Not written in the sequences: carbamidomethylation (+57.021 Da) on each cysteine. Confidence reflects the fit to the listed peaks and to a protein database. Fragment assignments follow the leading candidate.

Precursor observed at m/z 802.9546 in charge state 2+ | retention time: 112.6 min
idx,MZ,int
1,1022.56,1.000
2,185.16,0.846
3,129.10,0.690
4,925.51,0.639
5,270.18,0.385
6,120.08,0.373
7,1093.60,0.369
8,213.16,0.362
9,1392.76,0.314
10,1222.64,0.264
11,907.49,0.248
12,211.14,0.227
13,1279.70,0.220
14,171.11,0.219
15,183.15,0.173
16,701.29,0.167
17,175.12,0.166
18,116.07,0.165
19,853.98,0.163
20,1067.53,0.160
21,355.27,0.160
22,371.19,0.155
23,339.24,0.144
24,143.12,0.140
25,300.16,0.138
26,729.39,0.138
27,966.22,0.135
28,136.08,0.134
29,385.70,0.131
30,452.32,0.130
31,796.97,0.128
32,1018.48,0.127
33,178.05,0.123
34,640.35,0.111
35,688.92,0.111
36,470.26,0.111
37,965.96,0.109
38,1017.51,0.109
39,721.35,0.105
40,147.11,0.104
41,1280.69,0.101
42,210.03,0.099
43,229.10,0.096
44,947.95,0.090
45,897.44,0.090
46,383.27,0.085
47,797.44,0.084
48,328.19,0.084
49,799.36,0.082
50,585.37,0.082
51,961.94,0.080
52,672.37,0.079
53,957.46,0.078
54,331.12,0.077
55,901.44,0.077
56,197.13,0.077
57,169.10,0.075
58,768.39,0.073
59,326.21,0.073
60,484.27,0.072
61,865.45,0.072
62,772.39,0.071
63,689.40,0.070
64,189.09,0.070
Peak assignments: 116.07: y1; 143.12: int GL-CO; 169.10: int AP; 171.11: int GL; 185.16: a2; 211.14: y2-H2O; 213.16: b2; 270.18: b3; 300.16: int GLE; 326.21: y3; 355.27: a4; 371.19: int GLEA; 383.27: b4; 640.35: b12++; 907.49: y8-H2O; 925.51: y8; 1022.56: y9; 1093.60: y10; 1222.64: y11; 1279.70: b12; 1392.76: y13
Matches:
- LVGLEAPSVREQPLP 0.99
Mods: none
Formula: C72H121N19O22
Calculated monoisotopic mass: 1603.8934 Da
Precursor error: +0.8 ppm
Intensity explained: 53%
Backbone bonds with an ion: 8 of 14
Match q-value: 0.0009
From protein: Retinol dehydrogenase 13 (RDH13, Q8NBN7)
Residues: 316-330
Taxon: Homo sapiens
Measured neutral mass: 1603.895 Da
Termini: one end was not made by the enzyme
Residues whose order the peaks leave open: L1-V2, S8-Q12, P13-L14

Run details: Species listed for the study: Homo sapiens and Mus musculus. Proteins were cut into peptides with trypsin. Source instrument: Q Exactive.